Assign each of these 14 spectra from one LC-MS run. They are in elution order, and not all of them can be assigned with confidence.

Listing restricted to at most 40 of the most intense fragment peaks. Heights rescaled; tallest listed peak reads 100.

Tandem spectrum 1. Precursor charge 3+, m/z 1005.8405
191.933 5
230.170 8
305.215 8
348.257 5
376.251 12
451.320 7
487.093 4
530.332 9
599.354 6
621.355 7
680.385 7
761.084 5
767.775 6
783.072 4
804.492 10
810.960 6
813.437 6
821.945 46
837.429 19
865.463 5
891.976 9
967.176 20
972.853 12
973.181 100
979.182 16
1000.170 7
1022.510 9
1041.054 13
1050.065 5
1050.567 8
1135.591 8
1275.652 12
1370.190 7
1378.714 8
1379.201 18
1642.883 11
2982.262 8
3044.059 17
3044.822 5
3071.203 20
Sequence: [TMTpro]-ASSATDGQLAS[Phospho]PGENGEVRPGQAK[TMTpro] - 0.90
Mods: a TMTpro tag on the N-terminus, phosphorylation on S11 and a TMTpro tag on K24 | Precursor mass error: +1.4 ppm | Species: Mus musculus | Residues whose order the peaks leave open: S2-A4, T5-D6, G7-Q8, A10-S11, P12-E14, N15-E17, V18-R19, P20-A23
Annotated peaks: tag ion (305.215); a1 (348.257); b1 (376.251); y1 (451.320); y7++ (530.332); b4 (621.355); y10++ (680.385); y5 (804.492); y13-NH3++ (813.437); y13++ (821.945); b6 (837.429); y15-H3PO4++ (891.976); p-H3PO4+++ (973.181); p-NH3+++ (1000.170); b8 (1022.510); y18-H3PO4++ (1041.054); b9 (1135.591); b11-H3PO4 (1275.652); y13 (1642.883)

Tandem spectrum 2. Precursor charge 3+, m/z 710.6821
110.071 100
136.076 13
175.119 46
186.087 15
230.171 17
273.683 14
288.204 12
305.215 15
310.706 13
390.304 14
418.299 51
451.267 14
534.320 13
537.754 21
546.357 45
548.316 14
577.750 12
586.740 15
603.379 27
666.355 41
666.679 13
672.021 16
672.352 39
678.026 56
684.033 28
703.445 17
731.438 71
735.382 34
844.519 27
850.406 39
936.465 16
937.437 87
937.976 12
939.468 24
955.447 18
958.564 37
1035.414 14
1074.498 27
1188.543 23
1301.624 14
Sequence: [TMTpro]-IQGQLNHSDS[Phospho]SQYIR - 0.95
Mods: a TMTpro tag on the N-terminus and phosphorylation on S10 | Precursor mass error: +0.8 ppm | Species: Mus musculus | Residues whose order the peaks leave open: S8-S10, S11-Q12
Annotated peaks: imm H (110.071); imm Y (136.076); y1 (175.119); internal QG (186.087); y2 (288.204); tag ion (305.215); a1 (390.304); b1 (418.299); y3 (451.267); y9-H3PO4++ (537.754); b2 (546.357); b7++ (548.316); y9++ (586.740); b3 (603.379); y5 (666.355); p-H3PO4+++ (678.026); a4 (703.445); b4 (731.438); y6-H3PO4 (735.382); b5 (844.519); y7-H3PO4 (850.406); y8-H3PO4 (937.437); b6 (958.564); y8 (1035.414); y9-H3PO4 (1074.498); y10-H3PO4 (1188.543); y11-H3PO4 (1301.624)

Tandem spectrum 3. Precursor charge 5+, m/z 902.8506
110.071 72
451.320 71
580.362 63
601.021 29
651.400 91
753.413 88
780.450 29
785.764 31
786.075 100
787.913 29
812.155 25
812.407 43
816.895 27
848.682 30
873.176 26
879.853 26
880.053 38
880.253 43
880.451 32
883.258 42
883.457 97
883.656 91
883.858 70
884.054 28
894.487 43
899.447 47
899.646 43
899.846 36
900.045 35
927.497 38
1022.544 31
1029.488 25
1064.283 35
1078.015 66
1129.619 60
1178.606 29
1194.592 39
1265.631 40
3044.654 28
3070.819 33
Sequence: [TMTpro]-EELLRPQEK[TMTpro]S[Phospho]EQAEPPAAADTHEAGDQNEAEK[TMTpro] - 0.90
Mods: a TMTpro tag on the N-terminus, a TMTpro tag on K9, phosphorylation on S10 and a TMTpro tag on K32 | Precursor mass error: +1.1 ppm | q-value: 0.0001 | Residues whose order the peaks leave open: E1-E14, P16-D20, T21-E23, G25-D26
Annotated peaks: imm H (110.071); y1 (451.320); y2 (580.362); y3 (651.400); y4 (780.450); b14+++ (786.075); y12++ (816.895); p-H3PO4^5 (883.258); p-H3PO4^5 isotope (883.457); p-H3PO4^5 2nd isotope (883.656); p-H3PO4^5 3rd isotope (883.858); y5 (894.487); p-NH3^5 (899.447); p-NH3^5 isotope (899.646); p-NH3^5 2nd isotope (899.846); p-NH3^5 3rd isotope (900.045); y6 (1022.544); y17++ (1029.488); y18++ (1078.015); b14-H3PO4++ (1129.619); b14++ (1178.606); y8 (1194.592); y9 (1265.631)

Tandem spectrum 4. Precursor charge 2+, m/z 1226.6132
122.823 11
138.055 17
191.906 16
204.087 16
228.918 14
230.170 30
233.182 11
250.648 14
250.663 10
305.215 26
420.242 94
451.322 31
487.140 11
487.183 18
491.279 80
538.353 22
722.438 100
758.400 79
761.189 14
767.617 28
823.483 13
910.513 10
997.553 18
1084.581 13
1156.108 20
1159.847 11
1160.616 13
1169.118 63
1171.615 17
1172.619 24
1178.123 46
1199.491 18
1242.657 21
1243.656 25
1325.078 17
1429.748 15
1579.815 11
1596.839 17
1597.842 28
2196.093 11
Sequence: [TMTpro]-DAPTS[Phospho]PASVASSSSTPSSK[TMTpro] - 0.90 / [TMTpro]-DAPT[Phospho]SPASVASSSSTPSSK[TMTpro] - 0.05
Mods: a TMTpro tag on the N-terminus, phosphorylation on S5 and a TMTpro tag on K19 | Precursor mass error: +3.7 ppm | Species: Mus musculus | Residues whose order the peaks leave open: P3-S5, P6-V9, P16-S17
Annotated peaks under the best match: tag ion (305.215); b1 (420.242); y1 (451.322); b2 (491.279); y2 (538.353); y4 (722.438); b5-H3PO4 (758.400); y5 (823.483); y6 (910.513); y7 (997.553); y8 (1084.581); y9 (1171.615); y9 isotope (1172.619); y10 (1242.657); y10 isotope (1243.656); y14-NH3 (1579.815); y14 (1596.839); y14 isotope (1597.842)

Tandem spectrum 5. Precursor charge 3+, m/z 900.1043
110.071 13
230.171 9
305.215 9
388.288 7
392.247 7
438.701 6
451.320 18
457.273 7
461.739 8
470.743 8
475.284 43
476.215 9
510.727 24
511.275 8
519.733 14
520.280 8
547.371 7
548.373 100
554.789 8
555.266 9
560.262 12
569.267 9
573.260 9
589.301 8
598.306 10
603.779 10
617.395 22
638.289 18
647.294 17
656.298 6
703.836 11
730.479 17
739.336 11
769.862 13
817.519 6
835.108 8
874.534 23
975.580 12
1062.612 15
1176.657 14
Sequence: [TMTpro]-ST[Phospho]PSHGSVSSLNSTGSLS[Phospho]PK[TMTpro] - 0.95
Mods: a TMTpro tag on the N-terminus, phosphorylation on T2, phosphorylation on S18 and a TMTpro tag on K20 | Precursor mass error: +0.1 ppm | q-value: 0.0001 | Species: Mus musculus | Residues whose order the peaks leave open: P3-G6, L11-N12, S13-S18
Annotated peaks: imm H (110.071); tag ion (305.215); b1 (392.247); b5-H2O++ (438.701); y1 (451.320); b7-H3PO4++ (470.743); b2-H3PO4 (475.284); b6++ (476.215); b7-H2O++ (510.727); b7++ (519.733); b8-H3PO4++ (520.280); y2 (548.373); b8-H2O++ (560.262); b8++ (569.267); b2 (573.260); b9-H2O++ (603.779); y3-H3PO4 (617.395); b10-H2O++ (647.294); b10++ (656.298); b11-H2O++ (703.836); y4-H3PO4 (730.479); b4-H2O (739.336); b12++ (769.862); y6-H3PO4 (874.534); y7-H3PO4 (975.580); y8-H3PO4 (1062.612); y9-H3PO4 (1176.657)

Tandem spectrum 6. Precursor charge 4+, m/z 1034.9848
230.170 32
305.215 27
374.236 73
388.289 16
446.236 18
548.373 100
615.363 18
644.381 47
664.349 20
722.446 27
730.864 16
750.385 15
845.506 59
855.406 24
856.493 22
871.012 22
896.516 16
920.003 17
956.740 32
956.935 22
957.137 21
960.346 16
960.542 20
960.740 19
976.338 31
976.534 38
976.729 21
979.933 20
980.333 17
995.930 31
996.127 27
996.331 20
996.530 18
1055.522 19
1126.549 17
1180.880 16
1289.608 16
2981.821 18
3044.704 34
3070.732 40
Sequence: [TMTpro]-NRS[Phospho]PPPGTAPTPGPSSAQDSPSS[Phospho]PIYASISHANPSSR - 0.15 / [TMTpro]-NRS[Phospho]PPPGTAPTPGPSSAQDS[Phospho]PSSPIYASISHANPSSR - 0.10 / [TMTpro]-NRSPPPGTAPT[Phospho]PGPSSAQDSPSS[Phospho]PIYASISHANPSSR - 0.05
Annotated peaks under the best match: tag ion (305.215); y4 (446.236); b3-H3PO4 (644.381); b11++ (730.864); y14++ (750.385); y8 (855.406); y10 (1055.522); y11 (1126.549); y12 (1289.608)

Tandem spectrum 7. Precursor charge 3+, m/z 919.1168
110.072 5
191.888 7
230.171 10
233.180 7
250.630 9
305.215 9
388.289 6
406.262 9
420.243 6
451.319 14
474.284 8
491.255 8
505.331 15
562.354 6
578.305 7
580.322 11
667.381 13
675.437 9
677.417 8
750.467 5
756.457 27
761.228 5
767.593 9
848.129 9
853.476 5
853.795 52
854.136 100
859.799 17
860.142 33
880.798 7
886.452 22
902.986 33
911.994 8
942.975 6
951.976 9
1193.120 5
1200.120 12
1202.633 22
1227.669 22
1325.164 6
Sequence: [TMTpro]-GSLIS[Phospho]TDS[Phospho]GNSLPDRNPEK[TMTpro] - 0.25 / [TMTpro]-GSLIS[Phospho]T[Phospho]DSGNSLPDRNPEK[TMTpro] - 0.15 / [TMTpro]-GSLIS[Phospho]TDSGNS[Phospho]LPDRNPEK[TMTpro] - 0.15 / [TMTpro]-GSLIST[Phospho]DS[Phospho]GNSLPDRNPEK[TMTpro] - 0.10
Annotated peaks under the best match: tag ion (305.215); y1 (451.319); y5++ (474.284); b3 (562.354); y7++ (580.322); b4 (675.437); y3 (677.417); p-H3PO4+++ (886.452)

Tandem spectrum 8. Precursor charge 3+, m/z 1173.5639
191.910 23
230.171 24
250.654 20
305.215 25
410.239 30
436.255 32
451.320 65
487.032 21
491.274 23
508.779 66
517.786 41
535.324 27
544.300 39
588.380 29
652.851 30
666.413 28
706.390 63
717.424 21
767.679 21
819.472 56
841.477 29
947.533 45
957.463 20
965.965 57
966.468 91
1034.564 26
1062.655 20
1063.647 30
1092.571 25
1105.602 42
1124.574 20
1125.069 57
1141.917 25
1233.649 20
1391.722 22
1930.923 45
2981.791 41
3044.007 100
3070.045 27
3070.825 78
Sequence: [TMTpro]-MVGGGLQSAQASVPTEEELS[Phospho]STEEEHK[TMTpro] - 0.35 / [TMTpro]-MVGGGLQSAQASVPTEEELSS[Phospho]TEEEHK[TMTpro] - 0.35 / [TMTpro]-MVGGGLQSAQASVPTEEELSST[Phospho]EEEHK[TMTpro] - 0.15 / [TMTpro]-MVGGGLQSAQASVPT[Phospho]EEELSSTEEEHK[TMTpro] - 0.15
Species: Mus musculus
Annotated peaks under the best match: tag ion (305.215); b1 (436.255); y1 (451.320); b2 (535.324); y2 (588.380); b5 (706.390); y3 (717.424); b6 (819.472); b7 (947.533); y14-H3PO4++ (965.965); y14-H3PO4++ isotope (966.468); b8 (1034.564); b9 (1105.602); b10 (1233.649); b12 (1391.722); y14-H3PO4 (1930.923)

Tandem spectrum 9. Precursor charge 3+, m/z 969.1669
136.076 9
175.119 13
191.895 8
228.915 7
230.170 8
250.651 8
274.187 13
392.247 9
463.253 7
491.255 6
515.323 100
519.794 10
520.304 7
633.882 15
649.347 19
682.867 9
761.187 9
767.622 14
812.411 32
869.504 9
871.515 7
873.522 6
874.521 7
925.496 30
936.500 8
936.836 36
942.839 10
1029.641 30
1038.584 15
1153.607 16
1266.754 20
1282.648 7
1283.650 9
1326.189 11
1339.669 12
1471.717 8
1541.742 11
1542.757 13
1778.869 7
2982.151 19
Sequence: [TMTpro]-SQEYLLDEGMAPGT[Phospho]PPK[TMTpro]EVR - 0.99
Mods: a TMTpro tag on the N-terminus, phosphorylation on T14 and a TMTpro tag on K17 | Precursor mass error: +6.8 ppm | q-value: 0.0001 | Species: Mus musculus | Residues whose order the peaks leave open: M10-A11, P12-T14, P15-E18
Annotated peaks: imm Y (136.076); y1 (175.119); y2 (274.187); b1 (392.247); y6++ (515.323); b2 (520.304); y9-H3PO4++ (633.882); b3 (649.347); y9++ (682.867); b4 (812.411); b5 (925.496); p-H3PO4+++ (936.500); y6 (1029.641); b6 (1038.584); b7 (1153.607); y9-H3PO4 (1266.754); b8 (1282.648); b8 isotope (1283.650); b9 (1339.669); b11 (1541.742); b11 isotope (1542.757); b14-H3PO4 (1778.869)

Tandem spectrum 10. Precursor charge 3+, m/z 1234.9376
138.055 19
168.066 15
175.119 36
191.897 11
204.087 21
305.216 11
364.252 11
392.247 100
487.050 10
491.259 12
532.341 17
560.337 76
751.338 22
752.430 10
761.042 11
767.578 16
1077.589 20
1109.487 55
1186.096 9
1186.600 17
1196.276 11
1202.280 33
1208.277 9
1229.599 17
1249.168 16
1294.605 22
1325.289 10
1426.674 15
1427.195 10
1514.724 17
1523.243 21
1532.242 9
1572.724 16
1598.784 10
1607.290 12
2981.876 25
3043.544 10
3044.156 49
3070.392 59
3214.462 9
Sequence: [TMTpro]-SPAPPPPAVFPAARPEPGEGLSS[Phospho]PAGGSYETGDR - 0.55 / [TMTpro]-SPAPPPPAVFPAARPEPGEGLS[Phospho]SPAGGSYETGDR - 0.05
Annotated peaks under the best match: y1 (175.119); tag ion (305.216); a1 (364.252); b1 (392.247); a3 (532.341); b3 (560.337); y11 (1109.487); p-H3PO4+++ (1202.280); y31-H3PO4++ (1523.243); y33-H3PO4++ (1607.290); y32 (3214.462)

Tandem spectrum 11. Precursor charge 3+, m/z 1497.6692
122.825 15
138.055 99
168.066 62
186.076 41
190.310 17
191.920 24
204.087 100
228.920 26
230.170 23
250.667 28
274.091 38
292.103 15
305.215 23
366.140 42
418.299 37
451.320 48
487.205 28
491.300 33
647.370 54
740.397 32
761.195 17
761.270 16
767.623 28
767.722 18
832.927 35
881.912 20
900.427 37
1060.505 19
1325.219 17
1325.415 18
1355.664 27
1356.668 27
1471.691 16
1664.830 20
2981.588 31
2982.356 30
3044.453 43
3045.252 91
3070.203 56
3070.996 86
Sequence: [TMTpro]-IGGDGNS[Phospho]K[TMTpro]DDDPNEDWC[Carbamidomethyl]AVC[Carbamidomethyl]QNGGDLLC[Carbamidomethyl]C[Carbamidomethyl]EK[TMTpro] - 0.90
Mods: a TMTpro tag on the N-terminus, phosphorylation on S7, a TMTpro tag on K8, carbamidomethylation on C17, carbamidomethylation on C20, carbamidomethylation on C28, carbamidomethylation on C29 and a TMTpro tag on K31 | Precursor mass error: +2.6 ppm | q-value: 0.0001 | Species: Mus musculus | Residues whose order the peaks leave open: G2-D4, G5-D11, P12-N22, G23-L27, C29-E30
Annotated peaks: tag ion (305.215); b1 (418.299); y1 (451.320); b4 (647.370); y3 (740.397); b11-H3PO4++ (832.927); b11++ (881.912); y4 (900.427); b15-H3PO4++ (1060.505); y9 (1355.664); y9 isotope (1356.668); b11-H3PO4 (1664.830)

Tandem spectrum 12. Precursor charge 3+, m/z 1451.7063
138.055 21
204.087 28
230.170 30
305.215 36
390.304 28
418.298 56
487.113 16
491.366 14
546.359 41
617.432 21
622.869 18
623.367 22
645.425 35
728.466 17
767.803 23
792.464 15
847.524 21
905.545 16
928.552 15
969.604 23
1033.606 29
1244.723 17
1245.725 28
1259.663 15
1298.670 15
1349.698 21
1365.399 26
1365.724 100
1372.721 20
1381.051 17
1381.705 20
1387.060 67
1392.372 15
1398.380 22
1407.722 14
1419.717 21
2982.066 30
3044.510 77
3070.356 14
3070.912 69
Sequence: [TMTpro]-LQVM[Oxidation]IQPS[Phospho]EDIVRPENGPEQPQAGSSAS[Phospho]K[TMTpro]EAYI - 0.15 / [TMTpro]-LQVM[Oxidation]IQPS[Phospho]EDIVRPENGPEQPQAGSS[Phospho]ASK[TMTpro]EAYI - 0.15 / [TMTpro]-LQVM[Oxidation]IQPS[Phospho]EDIVRPENGPEQPQAGS[Phospho]SASK[TMTpro]EAYI - 0.15
Annotated peaks under the best match: tag ion (305.215); a1 (390.304); b1 (418.298); b2 (546.359); a3 (617.432); b3 (645.425); b4-CH4SO (728.466); b4 (792.464); b5 (905.545); b6-CH4SO (969.604); b6 (1033.606)

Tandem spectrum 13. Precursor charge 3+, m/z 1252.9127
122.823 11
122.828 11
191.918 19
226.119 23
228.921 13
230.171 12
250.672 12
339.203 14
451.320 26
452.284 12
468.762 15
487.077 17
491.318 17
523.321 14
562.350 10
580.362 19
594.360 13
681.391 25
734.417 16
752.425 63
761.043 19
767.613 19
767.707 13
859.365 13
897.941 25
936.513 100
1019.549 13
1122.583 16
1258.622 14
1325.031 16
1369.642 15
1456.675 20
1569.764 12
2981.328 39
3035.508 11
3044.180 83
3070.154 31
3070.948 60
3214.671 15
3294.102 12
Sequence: [TMTpro]-FAASAPTS[Phospho]PC[Carbamidomethyl]PNS[Phospho]PLPQLSSC[Carbamidomethyl]GEPC[Carbamidomethyl]VEK[TMTpro] - 0.85 / [TMTpro]-FAASAPT[Phospho]SPC[Carbamidomethyl]PNS[Phospho]PLPQLSSC[Carbamidomethyl]GEPC[Carbamidomethyl]VEK[TMTpro] - 0.15
Mods: a TMTpro tag on the N-terminus, phosphorylation on S8, carbamidomethylation on C10, phosphorylation on S13, carbamidomethylation on C21, carbamidomethylation on C25 and a TMTpro tag on K28 | Precursor mass error: +6.1 ppm | Species: Mus musculus | Residues whose order the peaks leave open: P6-L15, P16-Q17, S20-C21, G22-E23, P24-V26
Annotated peaks under the best match: internal PQ (226.119); internal LPQ (339.203); y1 (451.320); b1 (452.284); y5++ (468.762); b2 (523.321); y2-H2O (562.350); y2 (580.362); b3 (594.360); b4 (681.391); b5-H2O (734.417); b5 (752.425); y13++ (897.941); y5 (936.513); b8-H3PO4 (1019.549); y7 (1122.583); y9 (1369.642); y10 (1456.675); y11 (1569.764)

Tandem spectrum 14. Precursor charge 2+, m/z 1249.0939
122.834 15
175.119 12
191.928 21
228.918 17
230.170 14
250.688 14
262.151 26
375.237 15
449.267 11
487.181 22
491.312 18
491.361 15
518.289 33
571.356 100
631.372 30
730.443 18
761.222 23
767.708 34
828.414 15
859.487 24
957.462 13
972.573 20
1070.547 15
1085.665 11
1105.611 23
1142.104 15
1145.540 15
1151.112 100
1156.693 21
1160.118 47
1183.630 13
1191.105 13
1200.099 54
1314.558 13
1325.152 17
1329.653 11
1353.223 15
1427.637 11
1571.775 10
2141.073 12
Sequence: [TMTpro]-SGS[Phospho]IVELLAGGGSSC[Carbamidomethyl]S[Phospho]PVLSR - 0.80 / [TMTpro]-SGS[Phospho]IVELLAGGGSS[Phospho]C[Carbamidomethyl]SPVLSR - 0.10 / [TMTpro]-SGS[Phospho]IVELLAGGGS[Phospho]SC[Carbamidomethyl]SPVLSR - 0.10
Species: Mus musculus
Annotated peaks under the best match: y1 (175.119); y2 (262.151); y3 (375.237); b2 (449.267); b3-H3PO4 (518.289); y5 (571.356); b4-H3PO4 (631.372); b5-H3PO4 (730.443); b5 (828.414); b6-H3PO4 (859.487); b6 (957.462); b7-H3PO4 (972.573); b7 (1070.547); y12-H3PO4 (1145.540); b9-H3PO4 (1156.693); b8 (1183.630); p-H3PO4++ (1200.099); y13 (1314.558); y14-H3PO4 (1329.653); y14 (1427.637); y16-H3PO4 (1571.775)

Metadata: Source species: Mus musculus. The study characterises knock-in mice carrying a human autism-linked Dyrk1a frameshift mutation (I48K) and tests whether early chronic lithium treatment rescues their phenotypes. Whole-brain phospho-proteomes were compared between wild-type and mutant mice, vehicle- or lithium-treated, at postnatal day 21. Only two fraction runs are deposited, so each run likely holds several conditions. The sample: material: whole brain; time: postnatal day 21; extract: phosphopeptide immunoaffinity enrichment. For digestion, trypsin was used. The measurements used Orbitrap Fusion as the mass spectrometer and HCD for fragmentation.